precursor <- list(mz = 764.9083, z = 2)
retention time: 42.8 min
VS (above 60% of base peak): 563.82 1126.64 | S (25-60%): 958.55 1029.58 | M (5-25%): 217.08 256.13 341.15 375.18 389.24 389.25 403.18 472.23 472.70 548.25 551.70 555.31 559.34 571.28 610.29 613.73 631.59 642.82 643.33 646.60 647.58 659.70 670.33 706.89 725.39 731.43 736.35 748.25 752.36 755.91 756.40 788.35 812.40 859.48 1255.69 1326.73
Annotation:
y3 +LEK 389.24
y6 +QTL 731.43
y7 +Q 859.48
y8 +V 958.55
y9 +A 1029.58
y10 +P 1126.64
y10^2 563.82
y11 +E 1255.69
y12 +A 1326.73
b4 403.18
b7 +PAV 670.33
y10-NH3^2 555.31
b3-H2O 256.13
a4 375.18
precursor-H2O^2 755.91
precursor-NH3^2 756.40
Call: TTAEPAVQQTLLEK
Chance of being right: 99%
Calculated mass: 1527.8144 Da; Precursor error: -8.1 ppm; Explained intensity: 66%; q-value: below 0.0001; Source protein: CD99 molecule (CD99, A0A3Q1NN33); Organism: Bos taurus

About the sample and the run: The sample material stems from Bos taurus. Proteins were subjected to digestion with trypsin. The measurements were made on timsTOF Pro.